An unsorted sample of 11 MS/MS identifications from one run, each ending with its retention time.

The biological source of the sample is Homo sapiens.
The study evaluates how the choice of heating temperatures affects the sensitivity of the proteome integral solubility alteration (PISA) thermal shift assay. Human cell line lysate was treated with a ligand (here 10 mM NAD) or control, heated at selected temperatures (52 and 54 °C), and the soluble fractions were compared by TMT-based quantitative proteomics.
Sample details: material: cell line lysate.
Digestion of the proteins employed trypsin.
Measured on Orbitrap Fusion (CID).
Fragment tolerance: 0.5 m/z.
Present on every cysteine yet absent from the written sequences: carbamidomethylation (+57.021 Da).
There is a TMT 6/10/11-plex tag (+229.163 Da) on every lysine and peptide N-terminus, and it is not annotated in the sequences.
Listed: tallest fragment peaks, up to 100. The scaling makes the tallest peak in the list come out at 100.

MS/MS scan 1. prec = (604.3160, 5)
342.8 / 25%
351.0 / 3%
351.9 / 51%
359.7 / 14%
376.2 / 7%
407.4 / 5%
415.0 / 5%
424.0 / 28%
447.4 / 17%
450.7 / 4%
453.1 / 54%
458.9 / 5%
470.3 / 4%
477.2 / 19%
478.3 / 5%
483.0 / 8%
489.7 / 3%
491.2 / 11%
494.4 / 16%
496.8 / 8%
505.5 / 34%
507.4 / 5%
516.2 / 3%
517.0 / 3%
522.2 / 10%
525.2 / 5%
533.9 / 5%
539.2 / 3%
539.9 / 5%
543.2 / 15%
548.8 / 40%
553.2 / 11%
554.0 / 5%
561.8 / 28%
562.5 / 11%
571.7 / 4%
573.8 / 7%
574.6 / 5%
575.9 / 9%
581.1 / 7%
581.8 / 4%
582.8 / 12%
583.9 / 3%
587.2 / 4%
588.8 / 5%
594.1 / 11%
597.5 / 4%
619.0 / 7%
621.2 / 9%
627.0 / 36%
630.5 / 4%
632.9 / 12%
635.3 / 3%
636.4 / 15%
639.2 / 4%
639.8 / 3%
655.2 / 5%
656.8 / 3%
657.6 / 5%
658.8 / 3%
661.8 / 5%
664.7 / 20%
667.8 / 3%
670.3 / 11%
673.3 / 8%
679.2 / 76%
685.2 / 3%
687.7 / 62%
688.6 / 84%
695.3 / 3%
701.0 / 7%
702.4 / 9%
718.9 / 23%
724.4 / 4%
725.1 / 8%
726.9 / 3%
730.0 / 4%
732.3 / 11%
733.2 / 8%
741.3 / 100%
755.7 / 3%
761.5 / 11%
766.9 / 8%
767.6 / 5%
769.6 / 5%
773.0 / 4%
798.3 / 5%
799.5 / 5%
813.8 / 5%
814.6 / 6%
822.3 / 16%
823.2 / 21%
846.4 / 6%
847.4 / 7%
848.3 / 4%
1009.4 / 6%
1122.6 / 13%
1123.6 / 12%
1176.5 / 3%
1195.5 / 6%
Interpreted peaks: 376.2: y1 | 477.2: y2 | 702.4: y4 | 351.9: y4^2+ | 582.8: y8^2+ | 687.7: y10^2+ | 491.2: b2 | 846.4: b5 | 424.0: b5^2+ | 1009.4: b6 | 505.5: b6^2+ | 1122.6: b7 | 741.3: b10^2+ | 822.3: b11^2+ | 478.3: y2 isotope | 1123.6: b7 isotope
Proposed peptide: FNLNQYLPNFYPLDMSEPQTK
Probability: 99%
Competing matches: none close
Retention time: 69.1 min

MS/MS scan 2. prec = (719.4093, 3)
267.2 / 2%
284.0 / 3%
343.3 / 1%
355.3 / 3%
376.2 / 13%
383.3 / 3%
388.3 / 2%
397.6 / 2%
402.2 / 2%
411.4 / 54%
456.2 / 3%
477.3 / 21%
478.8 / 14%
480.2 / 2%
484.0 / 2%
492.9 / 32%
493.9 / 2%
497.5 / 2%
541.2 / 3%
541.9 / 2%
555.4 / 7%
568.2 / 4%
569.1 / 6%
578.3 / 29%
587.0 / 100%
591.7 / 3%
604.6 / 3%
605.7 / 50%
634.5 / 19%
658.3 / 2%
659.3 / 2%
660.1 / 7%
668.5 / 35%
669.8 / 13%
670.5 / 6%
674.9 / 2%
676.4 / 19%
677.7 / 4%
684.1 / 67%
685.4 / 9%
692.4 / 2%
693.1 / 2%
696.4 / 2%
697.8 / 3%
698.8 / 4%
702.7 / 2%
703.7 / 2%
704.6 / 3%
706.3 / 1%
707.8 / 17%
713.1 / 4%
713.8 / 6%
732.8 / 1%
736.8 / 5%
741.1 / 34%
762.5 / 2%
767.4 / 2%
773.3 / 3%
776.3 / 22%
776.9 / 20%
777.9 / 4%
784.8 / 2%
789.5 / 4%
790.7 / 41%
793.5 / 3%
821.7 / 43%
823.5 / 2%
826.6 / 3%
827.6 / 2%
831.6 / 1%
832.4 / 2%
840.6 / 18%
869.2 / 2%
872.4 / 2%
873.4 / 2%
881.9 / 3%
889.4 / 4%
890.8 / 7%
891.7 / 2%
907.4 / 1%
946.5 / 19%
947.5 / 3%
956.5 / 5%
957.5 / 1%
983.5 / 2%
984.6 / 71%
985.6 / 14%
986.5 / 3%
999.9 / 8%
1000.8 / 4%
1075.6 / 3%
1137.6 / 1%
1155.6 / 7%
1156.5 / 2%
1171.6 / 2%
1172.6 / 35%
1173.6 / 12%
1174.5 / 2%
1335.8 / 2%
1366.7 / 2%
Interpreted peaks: 376.2: y1 | 477.3: y2 | 676.4: y4 | 889.4: y6 | 946.5: y7 | 1075.6: y8 | 1172.6: y9 | 587.0: y9^2+ | 668.5: y10^2+ | 555.4: b3 | 411.4: b5^2+ | 984.6: b6 | 492.9: b6^2+ | 541.2: b7^2+ | 634.5: b9^2+ | 1366.7: b10 | 684.1: b10^2+ | 741.1: b11^2+ | 776.3: b12^2+ | 840.6: b13^2+ | 1155.6: y9-NH3 | 956.5: a6 | 578.3: y9-NH3^2+ or y9-H2O^2+ | 605.7: b8^2+ or y14^3+ | 947.5: y7 isotope | 985.6: b6 isotope | 1156.5: y9-NH3 isotope | 1173.6: y9 isotope
Proposed peptide: LLVEHYPEGVNAQTK
Probability: 99%
Competing matches: none close
Retention time: 17.9 min

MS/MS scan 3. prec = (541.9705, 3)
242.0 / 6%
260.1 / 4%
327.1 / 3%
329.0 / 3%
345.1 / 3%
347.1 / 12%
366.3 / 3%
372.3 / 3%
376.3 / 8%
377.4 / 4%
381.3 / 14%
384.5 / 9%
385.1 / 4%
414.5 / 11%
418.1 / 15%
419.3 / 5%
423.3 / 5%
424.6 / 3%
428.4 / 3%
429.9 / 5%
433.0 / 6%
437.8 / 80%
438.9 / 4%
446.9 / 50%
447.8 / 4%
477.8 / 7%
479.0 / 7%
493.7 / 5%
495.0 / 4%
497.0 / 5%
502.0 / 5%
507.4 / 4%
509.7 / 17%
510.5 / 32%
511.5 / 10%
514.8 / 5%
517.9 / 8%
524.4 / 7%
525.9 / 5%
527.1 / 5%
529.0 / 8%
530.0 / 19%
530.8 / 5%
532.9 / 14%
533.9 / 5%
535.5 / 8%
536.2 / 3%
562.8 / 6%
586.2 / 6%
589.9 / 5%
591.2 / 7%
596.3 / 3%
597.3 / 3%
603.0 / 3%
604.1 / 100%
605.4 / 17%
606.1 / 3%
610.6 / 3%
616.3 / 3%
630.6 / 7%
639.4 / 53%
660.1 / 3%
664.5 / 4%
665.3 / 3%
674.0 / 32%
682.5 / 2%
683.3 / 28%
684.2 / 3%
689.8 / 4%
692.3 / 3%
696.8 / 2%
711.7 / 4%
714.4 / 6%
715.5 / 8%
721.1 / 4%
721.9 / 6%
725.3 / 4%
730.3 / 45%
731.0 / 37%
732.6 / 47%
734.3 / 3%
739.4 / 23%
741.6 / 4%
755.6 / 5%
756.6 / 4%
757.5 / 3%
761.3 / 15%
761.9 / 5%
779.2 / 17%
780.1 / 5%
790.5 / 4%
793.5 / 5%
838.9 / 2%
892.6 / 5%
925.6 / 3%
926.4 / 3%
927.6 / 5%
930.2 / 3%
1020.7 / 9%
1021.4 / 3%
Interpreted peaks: 260.1: y2 | 347.1: y3 | 418.1: y4 | 591.2: b3 | 692.3: b4 | 779.2: b5 | 892.6: b6 | 446.9: b6^2+ | 1020.7: b7 | 510.5: b7^2+ | 639.4: b9^2+ | 683.3: b10^2+ | 739.4: b11^2+ | 761.3: b5-H2O | 437.8: b6-H2O^2+ | 674.0: b10-H2O^2+ | 730.3: b11-H2O^2+ | 604.1: y5 or b8^2+ | 419.3: y4 isotope | 780.1: b5 isotope
Proposed peptide: VVYTSLQWASLQ
Probability: 99%
Competing matches: none close
Retention time: 48.3 min

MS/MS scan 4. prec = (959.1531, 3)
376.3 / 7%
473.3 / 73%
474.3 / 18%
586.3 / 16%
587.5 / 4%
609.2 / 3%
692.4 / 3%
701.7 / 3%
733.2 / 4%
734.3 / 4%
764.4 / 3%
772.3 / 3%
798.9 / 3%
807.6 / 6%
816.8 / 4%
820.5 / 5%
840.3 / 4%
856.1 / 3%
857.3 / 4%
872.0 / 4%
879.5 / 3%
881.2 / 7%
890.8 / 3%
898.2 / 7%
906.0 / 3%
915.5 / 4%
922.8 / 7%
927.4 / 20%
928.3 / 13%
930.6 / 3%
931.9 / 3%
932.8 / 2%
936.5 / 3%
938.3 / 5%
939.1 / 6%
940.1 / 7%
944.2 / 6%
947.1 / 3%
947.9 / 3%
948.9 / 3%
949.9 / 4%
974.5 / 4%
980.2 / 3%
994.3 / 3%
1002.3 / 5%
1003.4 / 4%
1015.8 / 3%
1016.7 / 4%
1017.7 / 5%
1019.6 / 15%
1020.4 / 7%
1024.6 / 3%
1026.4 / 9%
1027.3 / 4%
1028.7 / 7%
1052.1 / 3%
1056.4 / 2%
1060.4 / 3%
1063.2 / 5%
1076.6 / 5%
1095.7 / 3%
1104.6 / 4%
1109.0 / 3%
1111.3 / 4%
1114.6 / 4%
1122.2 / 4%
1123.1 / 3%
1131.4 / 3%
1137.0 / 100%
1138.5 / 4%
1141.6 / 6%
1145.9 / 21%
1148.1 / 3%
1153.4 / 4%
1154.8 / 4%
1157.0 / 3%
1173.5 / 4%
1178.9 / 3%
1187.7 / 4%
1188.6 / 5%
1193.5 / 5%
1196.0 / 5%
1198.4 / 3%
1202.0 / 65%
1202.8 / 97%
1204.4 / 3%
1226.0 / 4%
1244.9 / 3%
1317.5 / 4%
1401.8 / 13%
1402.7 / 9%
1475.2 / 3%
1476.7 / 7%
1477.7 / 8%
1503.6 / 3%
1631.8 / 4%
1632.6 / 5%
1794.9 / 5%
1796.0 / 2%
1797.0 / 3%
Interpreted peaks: 376.3: y1 | 473.3: y2 | 586.3: y3 | 820.5: y5 | 1056.4: y15^2+ | 764.4: b4 | 927.4: b5 | 1401.8: b9 | 1631.8: b11 | 1794.9: b12 | 1145.9: b16^2+ | 1202.0: b17^2+ | 1019.6: b14-H2O^2+ | 1137.0: b16-H2O^2+ | 474.3: y2 isotope | 928.3: b5 isotope | 1402.7: b9 isotope | 1632.6: b11 isotope | 1796.0: b12 isotope
Proposed peptide: AWNYYPYTITEYTCSFLPK
Probability: 99%
Competing matches: none close
Retention time: 63.8 min

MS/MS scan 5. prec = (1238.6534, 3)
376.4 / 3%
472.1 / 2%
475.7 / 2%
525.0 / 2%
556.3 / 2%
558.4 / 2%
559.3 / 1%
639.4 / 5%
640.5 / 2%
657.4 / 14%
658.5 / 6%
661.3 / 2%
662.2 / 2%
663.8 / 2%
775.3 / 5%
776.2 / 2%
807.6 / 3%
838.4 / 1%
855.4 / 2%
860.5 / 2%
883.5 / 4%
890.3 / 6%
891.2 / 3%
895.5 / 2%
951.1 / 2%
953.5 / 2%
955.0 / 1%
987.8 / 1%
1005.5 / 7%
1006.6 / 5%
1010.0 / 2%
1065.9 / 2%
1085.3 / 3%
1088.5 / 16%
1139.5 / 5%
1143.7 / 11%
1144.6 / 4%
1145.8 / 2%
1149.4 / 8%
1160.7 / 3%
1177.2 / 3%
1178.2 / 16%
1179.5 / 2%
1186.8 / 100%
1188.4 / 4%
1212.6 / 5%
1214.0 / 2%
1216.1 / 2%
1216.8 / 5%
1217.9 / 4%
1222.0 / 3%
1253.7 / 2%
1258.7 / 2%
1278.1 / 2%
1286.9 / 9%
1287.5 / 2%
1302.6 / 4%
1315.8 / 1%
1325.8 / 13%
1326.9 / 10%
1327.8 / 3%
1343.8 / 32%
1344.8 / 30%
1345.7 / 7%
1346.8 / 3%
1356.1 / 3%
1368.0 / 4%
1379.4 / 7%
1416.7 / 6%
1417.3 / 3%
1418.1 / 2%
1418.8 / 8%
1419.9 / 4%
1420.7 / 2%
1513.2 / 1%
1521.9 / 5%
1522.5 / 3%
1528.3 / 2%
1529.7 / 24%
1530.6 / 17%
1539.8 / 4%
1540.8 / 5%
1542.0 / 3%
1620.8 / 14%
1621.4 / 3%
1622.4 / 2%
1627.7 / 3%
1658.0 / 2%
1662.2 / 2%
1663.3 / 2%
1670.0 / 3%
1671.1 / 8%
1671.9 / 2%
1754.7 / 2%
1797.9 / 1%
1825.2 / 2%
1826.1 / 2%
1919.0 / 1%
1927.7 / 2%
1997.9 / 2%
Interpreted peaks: 376.4: y1 | 1005.5: y6 | 1418.8: y10 | 1088.5: y17^2+ | 558.4: b3 | 657.4: b4 | 883.5: b6 | 1143.7: b8 | 1343.8: b10 | 1539.8: b12 | 1620.8: b27^2+ | 639.4: b4-H2O | 1212.6: b9-H2O | 1325.8: b10-H2O | 1521.9: b12-H2O | 1529.7: y11-NH3 or y25^2+ | 640.5: b4-H2O isotope | 658.5: b4 isotope | 1006.6: y6 isotope | 1144.6: b8 isotope | 1326.9: b10-H2O isotope | 1344.8: b10 isotope | 1419.9: y10 isotope
Proposed peptide: QLSVPEFISLPVGTVENQQGQDIDDNWVK
Probability: 99%
Competing matches: none close
Retention time: 66.6 min

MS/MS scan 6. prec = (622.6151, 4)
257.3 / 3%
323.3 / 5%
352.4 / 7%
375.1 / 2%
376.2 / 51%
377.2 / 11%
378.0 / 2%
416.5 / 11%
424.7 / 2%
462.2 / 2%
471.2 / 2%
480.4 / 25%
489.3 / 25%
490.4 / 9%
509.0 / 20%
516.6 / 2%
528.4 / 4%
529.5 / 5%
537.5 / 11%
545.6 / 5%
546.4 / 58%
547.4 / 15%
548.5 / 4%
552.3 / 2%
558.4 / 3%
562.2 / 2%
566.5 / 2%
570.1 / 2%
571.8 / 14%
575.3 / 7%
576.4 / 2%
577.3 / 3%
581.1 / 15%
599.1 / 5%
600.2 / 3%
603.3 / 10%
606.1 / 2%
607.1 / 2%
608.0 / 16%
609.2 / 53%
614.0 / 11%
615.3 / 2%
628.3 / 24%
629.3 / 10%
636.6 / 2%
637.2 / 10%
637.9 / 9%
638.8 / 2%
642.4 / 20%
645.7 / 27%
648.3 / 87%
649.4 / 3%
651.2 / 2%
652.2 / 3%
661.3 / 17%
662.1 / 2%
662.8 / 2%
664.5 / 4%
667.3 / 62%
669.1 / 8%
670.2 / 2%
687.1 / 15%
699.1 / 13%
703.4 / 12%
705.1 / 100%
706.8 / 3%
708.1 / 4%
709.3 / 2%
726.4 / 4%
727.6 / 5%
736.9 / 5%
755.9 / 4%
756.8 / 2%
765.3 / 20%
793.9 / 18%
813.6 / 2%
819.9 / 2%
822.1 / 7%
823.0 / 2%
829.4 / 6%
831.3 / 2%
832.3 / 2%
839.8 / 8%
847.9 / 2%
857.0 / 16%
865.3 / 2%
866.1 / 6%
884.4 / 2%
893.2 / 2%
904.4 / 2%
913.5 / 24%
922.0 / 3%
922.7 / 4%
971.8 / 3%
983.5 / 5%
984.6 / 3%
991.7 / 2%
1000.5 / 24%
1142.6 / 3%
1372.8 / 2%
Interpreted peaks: 376.2: y1 | 489.3: y2 | 546.4: y3 | 323.3: y4^2+ | 608.0: y10^2+ | 664.5: y11^2+ | 708.1: y12^2+ | 765.3: y14^2+ | 575.3: b3 | 703.4: b4 | 416.5: b5^2+ | 480.4: b6^2+ | 509.0: b7^2+ | 537.5: b8^2+ | 581.1: b9^2+ | 637.2: b10^2+ | 1372.8: b11 | 687.1: b11^2+ | 793.9: b13^2+ | 822.1: b14^2+ | 922.0: b16^2+ | 971.8: b17^2+ | 1000.5: b18^2+ | 528.4: y3-H2O | 699.1: y12-H2O^2+ | 1142.6: b9-H2O | 628.3: b10-H2O^2+ or y4-NH3 | 377.2: y1 isotope | 490.4: y2 isotope | 576.4: b3 isotope
Proposed peptide: TMIQQQGGSIVNVGSIVGLK
Probability: 99%
Competing matches: none close
Retention time: 50.8 min

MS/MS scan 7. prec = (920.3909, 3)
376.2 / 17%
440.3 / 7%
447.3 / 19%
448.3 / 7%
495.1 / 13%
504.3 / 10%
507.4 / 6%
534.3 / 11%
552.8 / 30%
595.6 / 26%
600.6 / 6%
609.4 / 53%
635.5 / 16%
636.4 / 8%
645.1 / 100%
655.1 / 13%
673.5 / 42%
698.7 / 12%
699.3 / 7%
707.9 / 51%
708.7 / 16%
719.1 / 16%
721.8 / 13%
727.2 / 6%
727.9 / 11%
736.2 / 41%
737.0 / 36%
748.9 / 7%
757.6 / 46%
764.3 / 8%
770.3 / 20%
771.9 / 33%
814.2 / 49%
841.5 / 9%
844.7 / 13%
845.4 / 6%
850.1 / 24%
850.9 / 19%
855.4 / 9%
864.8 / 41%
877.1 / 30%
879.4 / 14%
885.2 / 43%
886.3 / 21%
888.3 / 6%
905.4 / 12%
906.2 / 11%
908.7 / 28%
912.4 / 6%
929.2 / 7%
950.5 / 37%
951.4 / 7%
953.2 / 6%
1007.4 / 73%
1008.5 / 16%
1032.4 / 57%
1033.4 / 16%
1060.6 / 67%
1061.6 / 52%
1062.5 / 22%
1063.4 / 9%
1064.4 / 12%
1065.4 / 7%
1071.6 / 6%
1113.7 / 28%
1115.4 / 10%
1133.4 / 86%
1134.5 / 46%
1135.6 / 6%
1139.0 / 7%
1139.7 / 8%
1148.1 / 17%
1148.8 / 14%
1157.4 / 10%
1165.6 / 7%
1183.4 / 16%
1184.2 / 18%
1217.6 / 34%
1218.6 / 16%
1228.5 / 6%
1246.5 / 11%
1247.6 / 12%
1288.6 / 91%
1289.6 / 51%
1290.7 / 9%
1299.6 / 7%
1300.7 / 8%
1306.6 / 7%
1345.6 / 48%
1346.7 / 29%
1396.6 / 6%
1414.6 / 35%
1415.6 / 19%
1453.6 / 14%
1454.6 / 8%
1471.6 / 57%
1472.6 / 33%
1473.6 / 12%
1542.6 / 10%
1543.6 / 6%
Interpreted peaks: 495.1: y3 | 655.1: y4 | 770.3: y5 | 885.2: y6 | 1032.4: y7 | 1133.4: y8 | 1246.5: y9 | 1414.6: y11 | 707.9: y11^2+ | 1471.6: y12 | 736.2: y12^2+ | 1542.6: y13 | 771.9: y13^2+ | 877.1: y15^2+ | 905.4: y16^2+ | 879.4: b6 | 950.5: b7 | 1007.4: b8 | 1217.6: b10 | 1288.6: b11 | 645.1: b11^2+ | 1345.6: b12 | 673.5: b12^2+ | 721.8: b13^2+ | 757.6: b14^2+ | 814.2: b15^2+ | 864.8: b16^2+ | 1299.6: y10-H2O | 1396.6: y11-H2O | 1453.6: y12-H2O | 929.2: b17-H2O^2+ | 1115.4: y8-H2O or y20^2+ | 886.3: y6 isotope | 951.4: b7 isotope | 1008.5: b8 isotope | 1033.4: y7 isotope | 1134.5: y8 isotope | 1218.6: b10 isotope | 1289.6: b11 isotope | 1346.7: b12 isotope | 1415.6: y11 isotope | 1472.6: y12 isotope | 1543.6: y13 isotope
Proposed peptide: GEDGMCAGPLAGPALTFDDCCCR
Probability: 99%
Competing matches: none close
Retention time: 33.3 min

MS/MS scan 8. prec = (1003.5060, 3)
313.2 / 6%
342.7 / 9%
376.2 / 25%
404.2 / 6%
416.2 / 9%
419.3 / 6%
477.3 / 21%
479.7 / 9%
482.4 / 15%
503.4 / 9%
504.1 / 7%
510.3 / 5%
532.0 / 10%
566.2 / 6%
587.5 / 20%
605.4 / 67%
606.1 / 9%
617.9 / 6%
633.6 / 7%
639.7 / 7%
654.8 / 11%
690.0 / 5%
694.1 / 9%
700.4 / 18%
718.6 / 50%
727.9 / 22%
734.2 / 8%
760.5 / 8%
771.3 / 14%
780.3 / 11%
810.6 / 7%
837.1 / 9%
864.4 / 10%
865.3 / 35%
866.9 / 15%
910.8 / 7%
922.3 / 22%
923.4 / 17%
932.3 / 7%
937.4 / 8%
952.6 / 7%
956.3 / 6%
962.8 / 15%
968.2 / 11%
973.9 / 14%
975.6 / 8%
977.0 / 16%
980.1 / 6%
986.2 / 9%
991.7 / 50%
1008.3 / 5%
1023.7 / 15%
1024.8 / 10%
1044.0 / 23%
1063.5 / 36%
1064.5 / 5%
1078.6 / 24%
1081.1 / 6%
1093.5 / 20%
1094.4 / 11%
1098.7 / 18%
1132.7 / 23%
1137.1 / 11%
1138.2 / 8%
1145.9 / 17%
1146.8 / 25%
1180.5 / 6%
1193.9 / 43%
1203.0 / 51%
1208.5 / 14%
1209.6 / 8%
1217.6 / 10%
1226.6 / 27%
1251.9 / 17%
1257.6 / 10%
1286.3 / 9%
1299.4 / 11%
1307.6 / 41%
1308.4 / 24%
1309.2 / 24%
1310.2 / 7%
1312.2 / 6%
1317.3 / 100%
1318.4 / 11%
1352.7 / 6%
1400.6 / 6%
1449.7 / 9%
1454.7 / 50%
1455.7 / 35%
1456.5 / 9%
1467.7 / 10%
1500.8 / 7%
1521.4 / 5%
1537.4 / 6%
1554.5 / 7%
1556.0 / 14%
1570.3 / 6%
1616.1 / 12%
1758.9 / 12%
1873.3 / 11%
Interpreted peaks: 376.2: y1 | 477.3: y2 | 605.4: y3 | 718.6: y4 | 1023.7: y7 | 1467.7: y11 | 404.2: b2 | 1093.5: b9 | 1208.5: b10 | 1307.6: b11 | 1454.7: b12 | 727.9: b12^2+ | 771.3: b13^2+ | 937.4: b16^2+ | 1044.0: b18^2+ | 1145.9: b20^2+ | 1203.0: b21^2+ | 1317.3: b23^2+ | 700.4: y4-H2O | 1449.7: y11-H2O | 1063.5: b19-H2O^2+ | 1137.1: b20-H2O^2+ | 1257.6: b22-H2O^2+ | 1024.8: y7 isotope | 1094.4: b9 isotope | 1209.6: b10 isotope | 1455.7: b12 isotope
Proposed peptide: SSAGAMEVMDVFSTDDLTGFLQTK
Probability: 99%
Competing matches: none close
Retention time: 73.7 min

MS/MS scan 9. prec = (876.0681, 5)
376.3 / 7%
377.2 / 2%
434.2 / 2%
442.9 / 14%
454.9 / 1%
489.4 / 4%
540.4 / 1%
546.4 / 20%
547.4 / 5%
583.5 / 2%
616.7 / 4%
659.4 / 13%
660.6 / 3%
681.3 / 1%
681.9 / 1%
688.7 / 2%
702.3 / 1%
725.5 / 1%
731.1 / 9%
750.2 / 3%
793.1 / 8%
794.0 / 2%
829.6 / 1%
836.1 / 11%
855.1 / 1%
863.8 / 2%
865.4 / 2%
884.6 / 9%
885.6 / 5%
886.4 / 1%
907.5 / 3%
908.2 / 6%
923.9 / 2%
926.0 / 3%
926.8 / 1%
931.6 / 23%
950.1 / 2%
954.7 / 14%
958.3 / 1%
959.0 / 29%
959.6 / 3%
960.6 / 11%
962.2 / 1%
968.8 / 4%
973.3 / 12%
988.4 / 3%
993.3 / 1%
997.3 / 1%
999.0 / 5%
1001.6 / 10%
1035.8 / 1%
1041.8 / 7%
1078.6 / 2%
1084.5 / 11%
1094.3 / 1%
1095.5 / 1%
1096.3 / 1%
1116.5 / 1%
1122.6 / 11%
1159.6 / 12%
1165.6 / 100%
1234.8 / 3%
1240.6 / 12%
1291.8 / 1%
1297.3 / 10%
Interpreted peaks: 376.3: y1 | 489.4: y2 | 546.4: y3 | 659.4: y4 | 884.6: y6 | 442.9: y6^2+ | 988.4: b13^2+ | 836.1: b18^3+ | 931.6: b21^3+ | 960.6: b22^3+ | 377.2: y1 isotope | 547.4: y3 isotope | 885.6: y6 isotope
Proposed peptide: RKPPVPLDWAEVQSQGEETNASDQQNEPQLGLK
Probability: 99%
Competing matches: none close
Retention time: 34.5 min

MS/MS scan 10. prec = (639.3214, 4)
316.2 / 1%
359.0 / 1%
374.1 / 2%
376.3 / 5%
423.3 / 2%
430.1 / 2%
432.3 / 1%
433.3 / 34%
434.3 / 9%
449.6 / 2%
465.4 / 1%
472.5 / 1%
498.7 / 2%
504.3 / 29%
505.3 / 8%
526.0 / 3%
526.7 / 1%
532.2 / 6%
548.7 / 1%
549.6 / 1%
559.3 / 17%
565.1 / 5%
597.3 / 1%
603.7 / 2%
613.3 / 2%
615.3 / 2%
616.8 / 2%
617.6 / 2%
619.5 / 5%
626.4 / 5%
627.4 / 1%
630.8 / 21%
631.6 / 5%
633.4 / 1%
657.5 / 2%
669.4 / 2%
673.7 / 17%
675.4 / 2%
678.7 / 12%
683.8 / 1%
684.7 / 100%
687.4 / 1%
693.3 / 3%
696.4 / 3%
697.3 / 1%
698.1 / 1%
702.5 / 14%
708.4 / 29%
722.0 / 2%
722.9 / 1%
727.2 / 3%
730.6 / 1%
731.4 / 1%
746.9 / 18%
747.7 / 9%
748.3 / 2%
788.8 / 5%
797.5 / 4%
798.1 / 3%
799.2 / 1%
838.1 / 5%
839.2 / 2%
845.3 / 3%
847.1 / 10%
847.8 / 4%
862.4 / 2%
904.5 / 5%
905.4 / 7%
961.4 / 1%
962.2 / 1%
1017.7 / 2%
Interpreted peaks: 376.3: y1 | 433.3: y2 | 504.3: y3 | 616.8: b9^2+ | 673.7: b10^2+ | 746.9: b11^2+ | 797.5: b12^2+ | 847.1: b13^2+ | 904.5: b14^2+ | 434.3: y2 isotope | 505.3: y3 isotope
Proposed peptide: M(+15.99)HSPQTSAM(+15.99)LFTVDNEAGK
Probability: 95%
Competing matches: none close
Retention time: 25.4 min

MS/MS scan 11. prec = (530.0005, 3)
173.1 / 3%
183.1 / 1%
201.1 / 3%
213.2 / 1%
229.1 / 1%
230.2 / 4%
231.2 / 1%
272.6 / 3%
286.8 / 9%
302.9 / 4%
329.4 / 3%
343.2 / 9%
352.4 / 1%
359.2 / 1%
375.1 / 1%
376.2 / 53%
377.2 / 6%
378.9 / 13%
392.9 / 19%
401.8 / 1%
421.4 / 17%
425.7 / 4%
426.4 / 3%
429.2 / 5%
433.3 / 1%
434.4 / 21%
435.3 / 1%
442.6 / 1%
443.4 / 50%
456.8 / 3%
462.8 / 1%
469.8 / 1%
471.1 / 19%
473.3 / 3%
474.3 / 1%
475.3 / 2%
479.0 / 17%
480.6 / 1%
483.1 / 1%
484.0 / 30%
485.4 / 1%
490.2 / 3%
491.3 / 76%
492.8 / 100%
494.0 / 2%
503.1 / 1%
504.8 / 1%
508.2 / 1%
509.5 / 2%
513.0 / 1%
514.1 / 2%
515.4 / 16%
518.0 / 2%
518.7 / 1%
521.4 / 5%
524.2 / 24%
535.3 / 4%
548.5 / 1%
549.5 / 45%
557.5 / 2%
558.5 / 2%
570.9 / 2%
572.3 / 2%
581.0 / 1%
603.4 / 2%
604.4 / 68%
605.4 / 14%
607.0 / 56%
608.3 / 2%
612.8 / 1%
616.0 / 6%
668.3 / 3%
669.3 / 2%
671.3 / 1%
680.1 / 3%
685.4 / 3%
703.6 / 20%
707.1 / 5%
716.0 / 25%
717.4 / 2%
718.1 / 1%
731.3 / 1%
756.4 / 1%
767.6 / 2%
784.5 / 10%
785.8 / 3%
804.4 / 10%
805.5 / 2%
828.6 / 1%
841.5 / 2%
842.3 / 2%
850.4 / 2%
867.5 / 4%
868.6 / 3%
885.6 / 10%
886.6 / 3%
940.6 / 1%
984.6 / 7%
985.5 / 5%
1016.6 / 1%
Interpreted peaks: 376.2: y1 | 491.3: y2 | 604.4: y3 | 302.9: y3^2+ | 703.6: y4 | 804.4: y5 | 286.8: b3^2+ | 685.4: b4 | 343.2: b4^2+ | 784.5: b5 | 392.9: b5^2+ | 885.6: b6 | 984.6: b7 | 492.8: b7^2+ | 549.5: b8^2+ | 607.0: b9^2+ | 473.3: y2-H2O | 434.4: b6-H2O^2+ | 484.0: b7-H2O^2+ | 443.4: b2 or b6^2+ | 524.2: parent-H2O^3+ | 377.2: y1 isotope | 605.4: y3 isotope | 805.5: y5 isotope | 886.6: b6 isotope | 985.5: b7 isotope
Proposed peptide: RGELVTVLDK
Probability: 99%
Competing matches: none close
Retention time: 18.2 min